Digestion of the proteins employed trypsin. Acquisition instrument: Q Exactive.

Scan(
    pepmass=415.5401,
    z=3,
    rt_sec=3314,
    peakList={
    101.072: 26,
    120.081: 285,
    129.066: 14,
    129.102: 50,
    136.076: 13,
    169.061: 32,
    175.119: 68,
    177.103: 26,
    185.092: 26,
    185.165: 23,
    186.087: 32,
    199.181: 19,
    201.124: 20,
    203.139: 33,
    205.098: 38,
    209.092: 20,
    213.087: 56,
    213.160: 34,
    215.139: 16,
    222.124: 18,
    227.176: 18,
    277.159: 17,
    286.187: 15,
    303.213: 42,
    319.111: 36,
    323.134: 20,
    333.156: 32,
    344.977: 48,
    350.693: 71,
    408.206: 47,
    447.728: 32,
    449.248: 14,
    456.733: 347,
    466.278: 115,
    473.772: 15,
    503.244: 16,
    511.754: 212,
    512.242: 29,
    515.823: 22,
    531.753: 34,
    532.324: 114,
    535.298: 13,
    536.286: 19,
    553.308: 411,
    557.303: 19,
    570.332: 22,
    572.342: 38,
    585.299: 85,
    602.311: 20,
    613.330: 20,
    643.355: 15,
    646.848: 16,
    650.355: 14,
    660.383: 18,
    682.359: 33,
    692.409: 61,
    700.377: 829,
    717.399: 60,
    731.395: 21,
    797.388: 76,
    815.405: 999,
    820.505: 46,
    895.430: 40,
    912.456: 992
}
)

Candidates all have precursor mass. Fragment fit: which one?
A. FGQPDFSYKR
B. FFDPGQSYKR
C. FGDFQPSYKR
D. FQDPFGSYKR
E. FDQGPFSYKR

A. The matched b and y ions number 13 for A, 5 for B, 7 for C, 5 for D and 7 for E.

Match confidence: 99%
Marked peaks:
  101.072 immonium Q
  120.081 immonium F
  136.076 immonium Y
  175.119 y1
  177.103 a2
  185.092 internal PD-CO
  186.087 internal GQ
  205.098 b2
  213.087 internal PD
  277.159 y4++
  286.187 y2-NH3
  303.213 y2
  333.156 b3
  350.693 y5++
  408.206 y6++
  447.728 y7-H2O++
  449.248 y3-NH3
  456.733 y7++
  466.278 y3
  511.754 y8-H2O++
  535.298 y4-H2O
  536.286 y4-NH3
  553.308 y4
  700.377 y5
  797.388 y6-H2O
  815.405 y6
  895.430 y7-NH3
  912.456 y7